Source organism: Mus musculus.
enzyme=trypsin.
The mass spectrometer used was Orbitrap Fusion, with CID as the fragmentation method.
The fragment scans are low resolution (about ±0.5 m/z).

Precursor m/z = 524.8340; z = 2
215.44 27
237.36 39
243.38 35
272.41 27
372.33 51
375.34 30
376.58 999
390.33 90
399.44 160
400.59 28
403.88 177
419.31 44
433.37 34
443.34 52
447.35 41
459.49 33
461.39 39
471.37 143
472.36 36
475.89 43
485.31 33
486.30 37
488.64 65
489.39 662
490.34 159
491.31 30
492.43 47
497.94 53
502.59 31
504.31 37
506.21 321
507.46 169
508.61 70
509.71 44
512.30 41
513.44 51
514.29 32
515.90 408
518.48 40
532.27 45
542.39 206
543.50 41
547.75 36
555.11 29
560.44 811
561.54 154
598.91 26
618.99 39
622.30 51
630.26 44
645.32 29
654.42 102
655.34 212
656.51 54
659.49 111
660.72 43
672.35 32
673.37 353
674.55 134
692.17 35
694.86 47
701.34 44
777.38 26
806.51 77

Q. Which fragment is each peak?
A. {"b3-H2O": 372.33, "y1": 376.58, "b3": 390.33, "y5(2+)": 403.88, "y2-H2O or b4-H2O": 471.37, "y2 or b4": 489.39, "prec-H2O(2+)": 515.90, "y3-H2O or b5-H2O": 542.39, "y3 or b5": 560.44, "b6-H2O": 655.34, "b6-H2O M+1": 656.51, "y4": 659.49, "b6": 673.37, "b6 M+1": 674.55, "y5": 806.51}

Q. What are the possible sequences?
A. EIFVAIK(tmt)
Confidence in the match: good

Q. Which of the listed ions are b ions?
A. b3 and b6.